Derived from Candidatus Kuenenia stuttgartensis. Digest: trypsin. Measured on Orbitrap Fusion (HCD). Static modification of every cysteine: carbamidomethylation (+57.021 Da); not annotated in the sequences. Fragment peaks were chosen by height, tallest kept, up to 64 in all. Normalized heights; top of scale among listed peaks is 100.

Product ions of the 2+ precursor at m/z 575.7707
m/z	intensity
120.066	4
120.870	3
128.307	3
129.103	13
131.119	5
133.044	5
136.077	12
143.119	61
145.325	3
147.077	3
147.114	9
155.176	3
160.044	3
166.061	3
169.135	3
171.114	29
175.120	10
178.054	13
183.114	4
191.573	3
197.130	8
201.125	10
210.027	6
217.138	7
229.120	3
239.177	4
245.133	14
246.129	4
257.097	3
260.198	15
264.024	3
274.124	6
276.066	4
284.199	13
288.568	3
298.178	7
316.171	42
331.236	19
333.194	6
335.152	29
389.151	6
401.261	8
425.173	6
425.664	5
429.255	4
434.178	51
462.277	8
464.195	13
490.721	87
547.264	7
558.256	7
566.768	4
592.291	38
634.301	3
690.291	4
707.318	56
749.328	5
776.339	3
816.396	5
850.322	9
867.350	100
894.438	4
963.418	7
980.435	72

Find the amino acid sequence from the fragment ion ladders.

The neutral mass of the precursor (m/z 575.7707, 2+) is 1149.527 Da.

y ladder, read from the C-terminal end, beginning with water plus a proton (19.018):
y1 175.120: +156.102 = R
y2 335.152: +160.032 = C(+57.02)
y3 464.195: +129.043 = E
y4 592.291: +128.096 = K
y5 707.318: +115.027 = D
y6 867.350: +160.032 = C(+57.02)
y7 980.435: +113.085 = L/I
MH+ exceeds the last y ion by 170.10, corresponding to possibly A + V, or G + L/I

b series, read from the N-terminus, beginning at a proton (1.007):
b2 171.114: +170.107 = possibly A + V, or G + L/I
b3 284.199: +113.085 = L/I
b ion 816.396: +532.197 = a gap (residues unknown)
Gap from the last b ion to MH+ - H2O: 316.13 = possibly C(+57.02) + R

These singly charged ions give only part of the sequence: <170.107>LCDKECR. Each L may be isoleucine.

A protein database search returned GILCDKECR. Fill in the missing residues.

170.107: GI, 170.106 by calculation
The peptide's calculated mass is 1149.527 Da.

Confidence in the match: 99%
Annotated peaks: y1 at 175.120, y2 at 335.152, y3 at 464.195, y4 at 592.291, y5 at 707.318, y6 at 867.350, y6++ at 434.178, y7 at 980.435, y7++ at 490.721, y8++ at 547.264, b2 at 171.114, b3 at 284.199, b7 at 816.396, y5-NH3 at 690.291, y6-NH3 at 850.322, y6-H2O++ at 425.173, y6-NH3++ at 425.664, a2 at 143.119, p-H2O++ at 566.768, internal-LC-CO at 246.129, internal-LC at 274.124, internal-CD at 276.066, internal-LCD at 389.151, Imm-C(cam) at 133.044